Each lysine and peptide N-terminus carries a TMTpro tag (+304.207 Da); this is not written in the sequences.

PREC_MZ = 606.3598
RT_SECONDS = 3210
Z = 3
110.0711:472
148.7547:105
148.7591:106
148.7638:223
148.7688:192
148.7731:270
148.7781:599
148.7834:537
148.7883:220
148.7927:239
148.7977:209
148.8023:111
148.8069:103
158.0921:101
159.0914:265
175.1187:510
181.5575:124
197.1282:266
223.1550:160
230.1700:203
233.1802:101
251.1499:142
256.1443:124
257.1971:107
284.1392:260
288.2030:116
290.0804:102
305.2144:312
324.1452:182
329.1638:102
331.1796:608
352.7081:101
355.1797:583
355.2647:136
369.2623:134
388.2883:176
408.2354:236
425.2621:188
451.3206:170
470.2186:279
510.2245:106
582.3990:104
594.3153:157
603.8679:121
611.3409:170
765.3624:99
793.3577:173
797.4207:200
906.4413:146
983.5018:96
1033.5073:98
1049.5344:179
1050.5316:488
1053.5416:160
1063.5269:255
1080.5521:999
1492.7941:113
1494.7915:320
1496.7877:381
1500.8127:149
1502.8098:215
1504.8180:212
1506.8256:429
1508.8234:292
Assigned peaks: 175.1187 (y1), 288.2030 (y2), 425.2621 (y3), 611.3409 (y4), 797.4207 (y5), 983.5018 (y6), 1080.5521 (y7), 369.2623 (b1++), 603.8679 (b4++), 158.0921 (y1-NH3), 408.2354 (y3-NH3), 594.3153 (y4-NH3), 1063.5269 (y7-NH3), 470.2186 (int PWW), 510.2245 (int WWH), 793.3577 (int PWWWH), 906.4413 (int PWWWHL), 110.0711 (Imm-H), 159.0914 (Imm-W), 305.2144 (intact tag)
Call: KPWWWHLR, confident
Modifications: only the fixed ones
Chemical formula: C78[13C]14H131N19[15N]4O15
Calculated monoisotopic mass: 1816.0546 Da
Precursor mass error: +1.6 ppm
Matched intensity: 34%
Backbone bonds with an ion: 7 of 7
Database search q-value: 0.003
Protein's organism: Homo sapiens
Order not fixed by the main ion series: none

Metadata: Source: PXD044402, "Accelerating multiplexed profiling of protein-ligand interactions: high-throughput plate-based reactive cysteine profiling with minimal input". This one is from Homo sapiens. Experimental condition: strain: HEK293T; material: cell lysate; extract: DBIA-labelled cysteine peptides, streptavidin enrichment. The peptides result from digestion with trypsin. Instrument: Orbitrap Eclipse; fragmentation: HCD.